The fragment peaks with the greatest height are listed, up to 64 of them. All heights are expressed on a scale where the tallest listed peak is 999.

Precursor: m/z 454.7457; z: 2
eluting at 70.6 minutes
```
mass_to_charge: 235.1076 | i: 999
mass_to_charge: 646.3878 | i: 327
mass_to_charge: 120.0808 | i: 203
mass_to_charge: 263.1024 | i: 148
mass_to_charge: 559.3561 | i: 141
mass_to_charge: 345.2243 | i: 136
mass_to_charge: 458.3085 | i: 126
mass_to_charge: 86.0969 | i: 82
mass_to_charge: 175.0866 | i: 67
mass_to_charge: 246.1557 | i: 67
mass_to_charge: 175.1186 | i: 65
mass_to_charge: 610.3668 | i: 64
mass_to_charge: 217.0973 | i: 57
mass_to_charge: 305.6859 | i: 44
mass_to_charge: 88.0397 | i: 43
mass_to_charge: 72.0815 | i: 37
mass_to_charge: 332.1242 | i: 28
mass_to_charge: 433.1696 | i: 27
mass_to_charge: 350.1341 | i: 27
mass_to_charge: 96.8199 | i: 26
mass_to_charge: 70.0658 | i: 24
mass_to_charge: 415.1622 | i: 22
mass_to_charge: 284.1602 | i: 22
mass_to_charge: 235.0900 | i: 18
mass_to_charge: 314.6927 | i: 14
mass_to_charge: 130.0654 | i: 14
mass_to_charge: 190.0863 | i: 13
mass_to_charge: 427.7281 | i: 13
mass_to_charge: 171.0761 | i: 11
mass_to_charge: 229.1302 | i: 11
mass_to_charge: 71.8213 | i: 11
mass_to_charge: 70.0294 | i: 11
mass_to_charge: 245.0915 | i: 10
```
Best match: DFSTLVAR
Match confidence: secure, 99%
Competing matches: none in contention
Formula: C40H65N11O13
Monoisotopic mass: 907.4763 Da
Explained intensity: 86%
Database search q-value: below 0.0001
Measured neutral mass: 907.477 Da
Order not fixed by the main ion series: D1-F2
Assigned peaks:
Imm-V 72.0815
Imm-L/I 86.0969
a1 88.0397
Imm-F 120.0808
y1 175.1186
y2-NH3 229.1302
a2 235.1076
b2-H2O 245.0915
y2 246.1557
b2 263.1024
y6-H2O 2+ 314.6927
b3-H2O 332.1242
y3 345.2243
b3 350.1341
b4-H2O 433.1696
y4 458.3085
y5 559.3561
y6 646.3878

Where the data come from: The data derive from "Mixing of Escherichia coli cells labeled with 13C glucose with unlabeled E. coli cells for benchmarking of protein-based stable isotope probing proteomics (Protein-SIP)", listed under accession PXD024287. The sample comes from Escherichia coli. Sample conditions: strain: K-12; material: cell pellet; medium: M9 minimal medium with glucose. The digesting enzyme was trypsin. Peptides were fragmented with HCD and the spectra were recorded on Q Exactive Plus.